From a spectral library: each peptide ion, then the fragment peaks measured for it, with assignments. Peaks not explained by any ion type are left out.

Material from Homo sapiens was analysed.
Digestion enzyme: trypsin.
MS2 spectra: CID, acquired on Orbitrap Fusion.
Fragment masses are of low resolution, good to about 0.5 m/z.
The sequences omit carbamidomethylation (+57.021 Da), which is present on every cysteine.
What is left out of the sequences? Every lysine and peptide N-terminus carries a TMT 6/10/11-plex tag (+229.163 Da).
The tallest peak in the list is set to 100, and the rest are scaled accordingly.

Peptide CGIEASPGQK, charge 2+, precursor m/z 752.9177
658.3 : 100 <y4> / 689.4 : 85 <b4> / 847.2 : 69 <b6> /
816.3 : 44 <y6> / 945.4 : 42 <y7> / 560.3 : 38 <b3> /
743.9 : 37 <prec-H2O^2+> / 640.3 : 34 <y4-H2O> / 745.3 : 30 <y5> /
1115.4 : 27 <y9> / 760.2 : 26 <b5> / 532.4 : 21 <a3> /
659.3 : 20 <y4 M+1> / 447.2 : 18 <b2> / 376.3 : 16 <y1> /
390.2 : 16 <b1> / 829.4 : 12 <b6-H2O> / 661.1 : 12 <a4> /
1129.2 : 12 <b9> / 819.3 : 12 <a6> / 732.2 : 9 <a5> /
362.2 : 9 <a1> / 927.3 : 8 <y7-H2O or b7-NH3> / 817.4 : 7 <y6 M+1> /
848.3 : 7 <b6 M+1> / 504.4 : 6 <y2> / 728.4 : 5 <y5-NH3> /
1130.4 : 5 <b9 M+1> / 727.4 : 5 <y5-H2O>
How sure: strong

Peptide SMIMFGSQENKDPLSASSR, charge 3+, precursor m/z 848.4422
717.3 : 100 <y7> / 913.7 : 90 <b12^2+> / 718.4 : 26 <y7 M+1> /
905.2 : 16 <b12-H2O^2+> / 839.2 : 11 <b5> / 692.3 : 10 <b4> /
992.0 : 10 <y16^2+> / 652.5 : 8 <y10^2+> / 561.4 : 7 <b3> /
448.3 : 6 <b2> / 896.2 : 5 <b6> / 926.4 : 3 <y15^2+>
How sure: very strong

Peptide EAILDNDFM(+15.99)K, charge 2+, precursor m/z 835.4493
771.4 : 100 <b5> / 1000.5 : 86 <b7> / 826.5 : 78 <prec-H2O^2+> /
899.3 : 50 <y5> / 670.5 : 50 <y3> / 543.3 : 34 <b3> /
376.3 : 27 <y1> / 656.4 : 26 <b4> / 430.3 : 20 <b2>
How sure: very strong

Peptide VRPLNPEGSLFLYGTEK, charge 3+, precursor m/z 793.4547
720.9 : 100 <b11^2+> / 858.9 : 57 <b13^2+> / 647.2 : 50 <b10^2+> /
663.4 : 42 <y4> / 826.3 : 36 <y5> / 887.3 : 23 <b14^2+> /
827.5 : 19 <y5 M+1> / 939.3 : 15 <y6 or y15-NH3^2+> / 664.5 : 15 <y4 M+1> /
606.4 : 11 <y3> / 518.7 : 11 <b7^2+> / 376.4 : 10 <y1> /
505.4 : 9 <y2> / 1002.0 : 8 <b16^2+> / 937.5 : 8 <b15^2+> /
645.4 : 6 <y4-H2O> / 808.4 : 4 <y5-H2O> / 607.4 : 4 <y3 M+1> /
547.0 : 4 <b8^2+> / 506.5 : 3 <y2 M+1> / 1439.7 : 3 <b11> /
1440.7 : 3 <b11 M+1>
How sure: very strong

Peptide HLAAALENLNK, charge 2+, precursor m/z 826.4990
367.3 : 100 <b1> / 551.3 : 91 <b3> / 717.3 : 87 <y4> /
693.3 : 83 <b5> / 480.3 : 80 <b2 or y6^2+> / 1030.3 : 77 <y7> /
622.3 : 71 <b4> / 376.2 : 57 <y1> / 959.3 : 53 <y6> /
846.3 : 46 <y5> / 1285.6 : 45 <y10> / 490.4 : 37 <y2> /
1049.4 : 32 <b8>
How sure: very strong

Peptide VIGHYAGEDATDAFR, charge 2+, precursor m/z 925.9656
680.2 : 100 <y6> / 1171.3 : 86 <b9> / 1458.7 : 75 <b12> /
1409.5 : 65 <y13> / 1522.7 : 58 <y14> / 393.3 : 56 <y3> /
1215.2 : 44 <y11> / 1052.1 : 40 <y10> / 799.3 : 34 <b5> /
870.3 : 30 <b6> / 1172.3 : 28 <b9 M+1> / 636.3 : 28 <b4> /
329.2 : 28 <b1> / 1352.5 : 25 <y12> / 1459.7 : 23 <b12 M+1> /
916.8 : 23 <prec-H2O^2+> / 442.3 : 23 <b2> / 499.3 : 22 <b3> /
795.2 : 20 <y7> / 729.8 : 19 <b12^2+> / 1056.3 : 19 <b8> /
1523.7 : 16 <y14 M+1> / 765.3 : 15 <b13^2+> / 608.5 : 15 <y11^2+ or a4> /
1410.5 : 14 <y13 M+1> / 586.3 : 12 <b9^2+> / 681.4 : 12 <y6 M+1> /
771.3 : 12 <a5> / 1242.3 : 12 <b10> / 1676.9 : 11 <b14> /
1053.1 : 11 <y10 M+1> / 1216.2 : 10 <y11 M+1> / 663.3 : 10 <y6-NH3 or b11-H2O^2+> /
1529.7 : 9 <b13> / 301.2 : 9 <a1> / 796.3 : 7 <y7 M+1> /
1353.4 : 6 <y12 M+1>
How sure: very strong